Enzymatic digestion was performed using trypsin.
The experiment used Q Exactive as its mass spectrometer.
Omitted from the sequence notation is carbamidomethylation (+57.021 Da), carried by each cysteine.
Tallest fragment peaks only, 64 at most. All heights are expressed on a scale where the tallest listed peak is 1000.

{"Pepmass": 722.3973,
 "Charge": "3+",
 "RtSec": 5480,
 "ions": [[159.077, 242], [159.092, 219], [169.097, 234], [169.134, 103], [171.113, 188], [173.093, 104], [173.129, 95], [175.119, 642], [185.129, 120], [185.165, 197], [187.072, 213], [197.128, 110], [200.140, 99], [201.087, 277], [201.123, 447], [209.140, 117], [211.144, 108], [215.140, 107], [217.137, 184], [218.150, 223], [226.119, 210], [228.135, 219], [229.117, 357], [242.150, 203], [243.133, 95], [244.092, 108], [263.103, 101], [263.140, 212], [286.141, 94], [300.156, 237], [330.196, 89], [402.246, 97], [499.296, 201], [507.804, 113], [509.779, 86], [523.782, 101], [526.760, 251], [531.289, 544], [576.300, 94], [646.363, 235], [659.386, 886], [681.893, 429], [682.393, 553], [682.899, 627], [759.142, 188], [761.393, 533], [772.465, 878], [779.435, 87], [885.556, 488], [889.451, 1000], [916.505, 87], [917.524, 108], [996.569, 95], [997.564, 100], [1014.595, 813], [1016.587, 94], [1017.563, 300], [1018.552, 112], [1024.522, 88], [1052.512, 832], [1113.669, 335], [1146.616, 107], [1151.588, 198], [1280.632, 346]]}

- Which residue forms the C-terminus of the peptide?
  It is arginine (R).

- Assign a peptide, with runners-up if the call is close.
  RQLTFDQYVELLKENLR
Certainty: 99%

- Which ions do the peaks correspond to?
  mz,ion
175.12,y1
197.13,int LT-H2O
200.14,int NL-CO
201.12,int VE-CO
215.14,int LT
228.14,int NL
229.12,int VE
242.15,int QL
243.13,int EL
244.09,int DQ
263.10,int FD
263.14,int YV
330.20,y5²⁺
402.25,y3
499.30,b4
507.80,y8²⁺
526.76,b8²⁺
531.29,y4
576.30,b9²⁺
646.36,b5
659.39,y5
761.39,b6
772.47,y6
885.56,y7
889.45,b7
996.57,y8-H2O
997.56,y8-NH3
1014.60,y8
1024.52,a8
1052.51,b8
1113.67,y9
1151.59,b9
1280.63,b10

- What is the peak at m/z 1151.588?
  The peak at m/z 1151.588 is b9: the first 9 residues (RQLTFDQYV), charge 1+.

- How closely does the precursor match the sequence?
  Referenced to the computed m/z of 722.3953, the error is +2.8 ppm.

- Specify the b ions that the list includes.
  b4, b5, b6, b7, b8, b9 and b10.

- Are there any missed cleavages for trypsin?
  2 (after R1 and K13).